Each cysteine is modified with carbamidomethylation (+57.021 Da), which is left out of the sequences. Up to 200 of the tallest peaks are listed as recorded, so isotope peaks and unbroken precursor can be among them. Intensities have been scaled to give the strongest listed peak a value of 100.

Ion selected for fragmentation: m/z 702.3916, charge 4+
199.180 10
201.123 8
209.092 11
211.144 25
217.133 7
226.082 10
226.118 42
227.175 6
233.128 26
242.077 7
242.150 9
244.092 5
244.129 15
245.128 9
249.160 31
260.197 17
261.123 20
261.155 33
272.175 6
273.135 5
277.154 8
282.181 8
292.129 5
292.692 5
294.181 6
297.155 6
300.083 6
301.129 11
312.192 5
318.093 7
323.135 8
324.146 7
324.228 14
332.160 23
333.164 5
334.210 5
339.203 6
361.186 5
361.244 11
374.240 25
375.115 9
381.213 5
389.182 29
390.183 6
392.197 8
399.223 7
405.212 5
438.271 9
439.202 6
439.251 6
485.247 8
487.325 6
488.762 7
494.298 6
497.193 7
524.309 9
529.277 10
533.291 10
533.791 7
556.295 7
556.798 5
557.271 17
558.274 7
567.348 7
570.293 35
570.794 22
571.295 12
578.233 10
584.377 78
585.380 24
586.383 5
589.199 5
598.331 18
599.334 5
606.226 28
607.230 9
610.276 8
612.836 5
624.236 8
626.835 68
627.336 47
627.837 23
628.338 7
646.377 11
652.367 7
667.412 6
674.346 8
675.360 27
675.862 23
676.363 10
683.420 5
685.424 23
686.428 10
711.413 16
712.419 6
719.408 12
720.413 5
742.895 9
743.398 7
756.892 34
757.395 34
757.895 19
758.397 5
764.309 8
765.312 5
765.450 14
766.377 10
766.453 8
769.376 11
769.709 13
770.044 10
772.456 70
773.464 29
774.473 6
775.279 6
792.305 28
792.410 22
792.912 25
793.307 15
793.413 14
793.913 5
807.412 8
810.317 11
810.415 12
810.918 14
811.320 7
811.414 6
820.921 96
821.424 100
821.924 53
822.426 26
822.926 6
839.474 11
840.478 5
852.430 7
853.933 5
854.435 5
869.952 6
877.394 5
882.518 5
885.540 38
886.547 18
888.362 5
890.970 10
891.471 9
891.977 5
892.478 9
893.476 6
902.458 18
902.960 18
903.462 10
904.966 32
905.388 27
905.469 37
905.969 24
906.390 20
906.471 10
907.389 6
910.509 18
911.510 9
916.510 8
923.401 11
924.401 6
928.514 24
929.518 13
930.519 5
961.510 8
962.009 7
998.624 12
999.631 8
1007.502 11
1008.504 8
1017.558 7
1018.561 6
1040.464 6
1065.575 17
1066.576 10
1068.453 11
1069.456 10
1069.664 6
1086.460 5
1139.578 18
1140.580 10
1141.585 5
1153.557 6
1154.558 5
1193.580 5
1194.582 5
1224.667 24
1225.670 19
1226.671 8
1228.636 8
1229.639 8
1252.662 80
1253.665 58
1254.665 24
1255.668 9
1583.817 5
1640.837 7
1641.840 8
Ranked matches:
1) MNNHIRPLYIPYAGPALLSTPLLNK: 99%
Chemical formula: C130H208N34O33S
Error: +0.3 ppm
Matched intensity: 65%
Backbone bonds with an ion: 19 of 24
Precursor neutral mass: 2805.537 Da
Stretches of unproven order: M1-H4, P7-L8, N24-K25
Peak identities: 261.16 -> y2 +NK | 374.24 -> y3 +L | 487.33 -> y4 +L | 584.38 -> y5 +P | 292.69 -> y5(2+) | 685.42 -> y6 +T | 772.46 -> y7 +S | 885.54 -> y8 +L | 998.62 -> y9 +L | 1069.66 -> y10 +A | 497.19 -> b4 | 610.28 -> b5 +I | 766.38 -> b6 +R | 488.76 -> b8(2+) +PL | 1139.58 -> b9 +Y | 570.29 -> b9(2+) | 1252.66 -> b10 +I | 626.84 -> b10(2+) | 675.36 -> b11(2+) +P | 756.89 -> b12(2+) +Y | 1583.82 -> b13 +A | 792.41 -> b13(2+) | 1640.84 -> b14 +G | 820.92 -> b14(2+) | 904.97 -> b16(2+) +PA | 961.51 -> b17(2+) +L | 244.13 -> y2-NH3 | 567.35 -> y5-NH3 | 667.41 -> y6-H2O | 334.21 -> y6-H2O(2+) | 1224.67 -> a10 | 199.18 -> internal-LL-CO | 201.12 -> internal-LS | 211.14 -> internal-PL | 226.12 -> internal-AGP | 227.18 -> internal-LL | 233.13 -> internal-PY-CO | 249.16 -> internal-LY-CO | 261.12 -> internal-PY | 277.15 -> internal-LY | 282.18 -> internal-PAL | 292.13 -> internal-YAG | 294.18 -> internal-TPL-H2O | 297.16 -> internal-AGPA | 312.19 -> internal-TPL | 324.23 -> internal-PLL | 332.16 -> internal-PYA | 339.20 -> internal-GPAL | 389.18 -> internal-PYAG | 399.22 -> internal-LSTP | 438.27 -> internal-PLLN | 557.27 -> internal-PYAGPA | 333.16 -> internal-PYA iso1 | 390.18 -> internal-PYAG iso1 | 558.27 -> internal-PYAGPA iso1 | 570.79 -> b9(2+) iso1 | 571.30 -> b9(2+) iso2 | 585.38 -> y5 iso1 | 586.38 -> y5 iso2 | 627.34 -> b10(2+) iso1 | 627.84 -> b10(2+) iso2 | 628.34 -> b10(2+) iso3 | 675.86 -> b11(2+) iso1 | 676.36 -> b11(2+) iso2 | 686.43 -> y6 iso1 | 757.40 -> b12(2+) iso1 | 757.90 -> b12(2+) iso2 | 758.40 -> b12(2+) iso3 | 773.46 -> y7 iso1 | 774.47 -> y7 iso2 | 792.91 -> b13(2+) iso1 | 793.41 -> b13(2+) iso2 | 793.91 -> b13(2+) iso3 | 821.42 -> b14(2+) iso1 | 821.92 -> b14(2+) iso2 | 822.43 -> b14(2+) iso3 | 886.55 -> y8 iso1 | 905.47 -> b16(2+) iso1 | 905.97 -> b16(2+) iso2 | 906.47 -> b16(2+) iso3 | 962.01 -> b17(2+) iso1 | 999.63 -> y9 iso1 | 1140.58 -> b9 iso1 | 1141.59 -> b9 iso2 | 1225.67 -> a10 iso1 | 1226.67 -> a10 iso2 | 1253.67 -> b10 iso1 | 1254.67 -> b10 iso2 | 1255.67 -> b10 iso3 | 1641.84 -> b14 iso1
Further peaks fit a co-eluting peptide: ENNEHWIYIGSDDKPSPFFYHYIQYTLK (5+), giving 244.09 -> b2 | 260.20 -> y2 | 361.24 -> y3 | 524.31 -> y4 | 624.24 -> b5 | 652.37 -> y5 | 765.45 -> y6 | 810.32 -> b6 | 923.40 -> b7 | 928.51 -> y7 | 1065.58 -> y8 | 1086.46 -> b8 | 1228.64 -> y9

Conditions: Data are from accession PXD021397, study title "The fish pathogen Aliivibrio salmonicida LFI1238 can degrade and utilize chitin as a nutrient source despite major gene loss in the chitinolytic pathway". The biological source of the sample is Aliivibrio salmonicida LFI1238. Cultures in minimal medium with 1% beta-chitin harvested at mid-exponential phase; supernatant, pellet and chitin-bound fractions; BugBuster lysis, TCA precipitation, short SDS-gel cleanup, in-gel trypsin digestion, C18 ZipTip; label-free LC-MS/MS on Q Exactive. The proteins were cleaved with trypsin. Measured on Q Exactive (HCD).